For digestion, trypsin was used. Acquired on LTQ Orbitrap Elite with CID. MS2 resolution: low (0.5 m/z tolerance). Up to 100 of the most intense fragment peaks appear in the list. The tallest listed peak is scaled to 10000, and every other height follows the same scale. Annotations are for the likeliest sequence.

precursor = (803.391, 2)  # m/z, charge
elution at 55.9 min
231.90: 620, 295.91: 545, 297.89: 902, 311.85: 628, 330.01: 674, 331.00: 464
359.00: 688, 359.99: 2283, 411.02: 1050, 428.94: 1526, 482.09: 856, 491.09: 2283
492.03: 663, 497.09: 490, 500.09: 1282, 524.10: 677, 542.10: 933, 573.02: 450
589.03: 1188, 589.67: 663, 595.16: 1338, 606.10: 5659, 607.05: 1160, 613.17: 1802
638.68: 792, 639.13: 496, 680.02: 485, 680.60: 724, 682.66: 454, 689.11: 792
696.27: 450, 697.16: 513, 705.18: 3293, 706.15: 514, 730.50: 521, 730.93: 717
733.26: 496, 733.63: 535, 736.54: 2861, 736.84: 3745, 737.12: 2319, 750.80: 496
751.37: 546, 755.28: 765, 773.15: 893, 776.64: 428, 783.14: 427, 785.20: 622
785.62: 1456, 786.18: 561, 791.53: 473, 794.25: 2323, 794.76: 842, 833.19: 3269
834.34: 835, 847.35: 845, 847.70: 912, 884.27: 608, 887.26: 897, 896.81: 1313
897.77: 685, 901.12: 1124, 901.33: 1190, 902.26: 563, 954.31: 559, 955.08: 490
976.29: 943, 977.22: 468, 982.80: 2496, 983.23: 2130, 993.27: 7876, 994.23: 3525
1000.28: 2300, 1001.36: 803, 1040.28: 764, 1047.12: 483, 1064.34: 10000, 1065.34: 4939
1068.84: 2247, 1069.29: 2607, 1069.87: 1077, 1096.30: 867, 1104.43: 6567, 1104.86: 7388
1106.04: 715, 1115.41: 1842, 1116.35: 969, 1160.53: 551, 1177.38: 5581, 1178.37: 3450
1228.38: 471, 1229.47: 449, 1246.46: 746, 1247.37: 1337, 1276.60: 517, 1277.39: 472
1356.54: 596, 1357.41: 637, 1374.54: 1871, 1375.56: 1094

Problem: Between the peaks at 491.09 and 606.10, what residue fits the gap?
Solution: The residue matching the gap of 115.01 is aspartate (D), residue mass 115.03.

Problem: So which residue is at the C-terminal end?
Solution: Arginine, written R.

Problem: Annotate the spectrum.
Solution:
- y2 +GR, 231.90
- y3 +Q, 359.99
- y4 +M, 491.09
- y5 +D, 606.10
- y6 +V, 705.18
- y7 +Q, 833.19
- y8 +C[Carbamidomethyl], 993.27
- y8++, 497.09
- y9 +A, 1064.34
- y10 +L, 1177.38
- y11 +V, 1276.60
- y11++, 638.68
- b3 +IDT, 330.01
- b5 +VL, 542.10
- b6 +A, 613.17
- b7 +C[Carbamidomethyl], 773.15
- b8 +Q, 901.33
- b9 +V, 1000.28
- b10 +D, 1115.41
- b11 +M, 1246.46
- b12 +Q, 1374.54
- y8-NH3, 976.29
- b4-H2O, 411.02
- b6-H2O, 595.16
- b7-H2O, 755.28
- b8-NH3, 884.27
- b11-H2O, 1228.38
- b12-H2O, 1356.54
- b12-NH3, 1357.41
- y5-NH3 or y10++, 589.03
- parent-H2O++, 794.25
- y4 isotope, 492.03
- y5 isotope, 607.05
- y6 isotope, 706.15
- y7 isotope, 834.34
- b8 isotope, 902.26
- y8-NH3 isotope, 977.22
- y8 isotope, 994.23
- b9 isotope, 1001.36
- y9 isotope, 1065.34
- b10 isotope, 1116.35
- y10 isotope, 1178.37
- b12 isotope, 1375.56

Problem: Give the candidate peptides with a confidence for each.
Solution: IDTVLAC[Carbamidomethyl]QVDMQGR, probability 99%

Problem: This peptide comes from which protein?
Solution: Glutamine synthetase (HFO42_28015, A0AAJ1ADG6, Rhizobium leguminosarum), residues 19 to 32 (shared; other genes: 21).

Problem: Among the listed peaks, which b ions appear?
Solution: b3, b5, b6, b7, b8, b9, b10, b11 and b12.

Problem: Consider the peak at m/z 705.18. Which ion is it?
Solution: Identity of m/z 705.18: y6 - the last 6 residues (VDMQGR), charge 1+.